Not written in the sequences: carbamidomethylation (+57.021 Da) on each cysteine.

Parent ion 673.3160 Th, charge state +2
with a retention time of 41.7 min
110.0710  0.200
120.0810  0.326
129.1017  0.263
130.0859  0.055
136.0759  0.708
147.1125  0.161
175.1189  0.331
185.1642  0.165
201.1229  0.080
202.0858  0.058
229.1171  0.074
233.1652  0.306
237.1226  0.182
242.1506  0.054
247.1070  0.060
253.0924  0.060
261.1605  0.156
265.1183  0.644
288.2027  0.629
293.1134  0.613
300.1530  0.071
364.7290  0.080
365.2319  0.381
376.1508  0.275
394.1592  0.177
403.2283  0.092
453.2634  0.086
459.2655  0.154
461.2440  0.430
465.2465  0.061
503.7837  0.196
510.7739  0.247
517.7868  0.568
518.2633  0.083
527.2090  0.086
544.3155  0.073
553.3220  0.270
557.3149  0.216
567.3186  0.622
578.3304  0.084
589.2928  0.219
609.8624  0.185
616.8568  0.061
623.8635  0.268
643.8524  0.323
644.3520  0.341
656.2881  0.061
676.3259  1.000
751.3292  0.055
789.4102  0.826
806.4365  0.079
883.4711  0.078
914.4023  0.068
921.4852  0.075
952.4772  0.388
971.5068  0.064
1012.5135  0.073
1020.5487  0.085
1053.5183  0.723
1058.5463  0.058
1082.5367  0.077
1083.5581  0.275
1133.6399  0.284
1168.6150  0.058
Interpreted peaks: {"175.1189": "y1", "288.2027": "y2", "403.2283": "y3", "518.2633": "y4", "589.2928": "y5", "676.3259": "y6", "789.4102": "y7", "952.4772": "y8", "1053.5183": "y9", "293.1134": "b2", "394.1592": "b3", "376.1508": "b3-H2O", "265.1183": "a2", "201.1229": "internal-LS", "229.1171": "internal-DL", "136.0759": "Y immonium"}
Match: YETYLSADDLR
How sure: 0.99
Mods: none; Molecular formula: C59H88N14O22; Monoisotopic mass: 1344.6198 Da; Error: -1.7 ppm; Species: Homo sapiens; Observed mass: 1344.617 Da; Order not fixed by the main ion series: Y1-E2

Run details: Source species: Homo sapiens. Tandem mass spectra were obtained by HCD.